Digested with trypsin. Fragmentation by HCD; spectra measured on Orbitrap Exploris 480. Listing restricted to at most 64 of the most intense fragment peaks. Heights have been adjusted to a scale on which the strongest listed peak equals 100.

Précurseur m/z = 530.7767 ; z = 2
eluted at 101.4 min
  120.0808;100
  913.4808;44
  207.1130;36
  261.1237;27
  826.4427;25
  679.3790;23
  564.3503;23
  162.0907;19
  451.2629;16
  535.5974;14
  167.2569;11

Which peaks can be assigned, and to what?
451.26 → y3
564.35 → y4
679.38 → y5
826.44 → y6
913.48 → y7
207.11 → a2
120.08 → immonium F

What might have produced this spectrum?
FSFDLIYR (prob. 99%)

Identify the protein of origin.
Carboxypeptidase (RvY_10443-1, A0A1D1VLS9, Ramazzottius varieornatus), residues 481 to 488.